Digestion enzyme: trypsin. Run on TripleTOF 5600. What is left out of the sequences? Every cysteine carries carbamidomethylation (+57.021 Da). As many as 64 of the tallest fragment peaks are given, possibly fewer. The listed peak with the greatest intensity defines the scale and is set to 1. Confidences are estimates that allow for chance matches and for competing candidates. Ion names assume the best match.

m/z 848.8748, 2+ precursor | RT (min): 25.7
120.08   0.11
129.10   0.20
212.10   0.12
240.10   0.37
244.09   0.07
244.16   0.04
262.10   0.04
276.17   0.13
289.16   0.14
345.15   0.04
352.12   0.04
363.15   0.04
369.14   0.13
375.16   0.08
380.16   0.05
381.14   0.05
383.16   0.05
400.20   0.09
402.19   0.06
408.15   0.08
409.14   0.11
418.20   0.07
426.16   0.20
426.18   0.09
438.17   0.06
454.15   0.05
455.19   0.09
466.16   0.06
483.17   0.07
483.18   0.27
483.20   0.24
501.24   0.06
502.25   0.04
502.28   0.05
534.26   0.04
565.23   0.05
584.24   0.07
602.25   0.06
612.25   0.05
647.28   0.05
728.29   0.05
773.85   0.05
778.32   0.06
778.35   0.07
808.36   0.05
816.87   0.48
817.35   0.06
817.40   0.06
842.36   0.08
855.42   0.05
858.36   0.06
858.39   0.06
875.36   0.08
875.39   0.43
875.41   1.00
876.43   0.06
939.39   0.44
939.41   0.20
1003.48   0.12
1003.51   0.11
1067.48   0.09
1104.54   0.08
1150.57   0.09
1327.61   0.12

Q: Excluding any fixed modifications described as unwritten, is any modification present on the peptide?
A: Yes, the peptide is modified: cyclisation to pyroglutamate on the N-terminus and oxidation on M11.

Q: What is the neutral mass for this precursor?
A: Mass (neutral) 1695.735 Da, computed as (m/z − 1.00728) × 2.

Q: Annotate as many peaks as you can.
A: 120.08 imm F | 212.10 a2 | 240.10 b2 | 244.09 int. EGG | 289.16 y2 | 352.12 b3-17 | 369.14 b3 | 400.20 y3-18 | 408.15 b4-18 | 409.14 b4-17 | 426.16 b4 | 455.19 a5 | 466.16 b5-17 | 483.18 b5 | 501.24 y4-64 | 502.25 y8-64^2 | 534.26 y8^2 | 565.23 y4 | 612.25 b6-18 | 778.35 y6-64 | 816.87 precursor-64^2 | 842.36 y6 | 875.41 y7-64 | 939.39 y7 | 1067.48 y8 | 1150.57 y9-64

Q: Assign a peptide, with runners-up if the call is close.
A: (pyro)-QQEGGFKPNYM(ox)ENR, 99%